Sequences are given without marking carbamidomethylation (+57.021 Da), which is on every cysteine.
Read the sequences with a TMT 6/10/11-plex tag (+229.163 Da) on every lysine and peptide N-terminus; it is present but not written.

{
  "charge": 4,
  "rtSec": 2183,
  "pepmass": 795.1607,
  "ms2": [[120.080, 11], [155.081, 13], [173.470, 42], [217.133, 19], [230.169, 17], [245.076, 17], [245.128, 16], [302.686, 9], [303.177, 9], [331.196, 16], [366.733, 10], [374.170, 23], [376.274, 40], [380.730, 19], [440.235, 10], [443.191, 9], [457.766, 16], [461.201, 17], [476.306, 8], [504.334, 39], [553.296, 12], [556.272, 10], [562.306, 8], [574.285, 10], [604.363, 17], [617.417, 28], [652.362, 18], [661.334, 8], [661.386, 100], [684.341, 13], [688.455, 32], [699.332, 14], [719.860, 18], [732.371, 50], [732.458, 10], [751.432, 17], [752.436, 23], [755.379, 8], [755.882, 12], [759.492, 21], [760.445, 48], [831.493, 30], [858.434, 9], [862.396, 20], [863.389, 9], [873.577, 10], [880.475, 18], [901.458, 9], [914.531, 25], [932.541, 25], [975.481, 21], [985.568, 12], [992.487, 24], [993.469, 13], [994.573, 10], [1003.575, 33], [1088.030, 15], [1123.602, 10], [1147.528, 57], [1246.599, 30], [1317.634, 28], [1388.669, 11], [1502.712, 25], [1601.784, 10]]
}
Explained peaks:
303.177 y2 +QR
440.235 y3 +H
699.332 y5 +CV
862.396 y6 +Y
975.481 y7 +L
1147.528 y9 +GD
1246.599 y10 +V
1317.634 y11 +A
1388.669 y12 +A
1502.712 y13 +N
1601.784 y14 +V
901.458 y16^2+ +SL
1088.030 y19^2+ +PFE
476.306 b2 +VF
604.363 b3 +Q
661.386 b4 +G
831.493 b6 +VA
932.541 b7 +T
1003.575 b8 +A
914.531 b7-18
985.568 b8-18
217.133 internal-PF-28
245.128 internal-PF
374.170 internal-PFE
461.201 internal-PFES
574.285 internal-PFESL
120.080 imm F
230.169 intact tag
Plausible peptides:
1. VFQGVATAPFESLVNAAVGDLYCVHQR, probability 99%
Share of listed intensity explained: 48%; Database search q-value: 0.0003; Protein match: Major facilitator superfamily (MFS) profile domain-containing protein (CTHT_0030510, G0S3S9); Organism: Chaetomium thermophilum; Measured neutral mass: 3176.614 Da

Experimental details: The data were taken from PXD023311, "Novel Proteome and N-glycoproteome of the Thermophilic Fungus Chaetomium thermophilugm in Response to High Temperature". Sampled organism(s): Thermochaetoides thermophila. The sample: strain: CGMCC 3.17990; material: mycelium; medium: CCM medium; time: 3 days growth; temperature: 30, 50 and 55 °C mixed in one TMT set; fraction: 6. The digestion used trypsin. The mass spectrometer used was Q Exactive Plus, with HCD as the fragmentation method.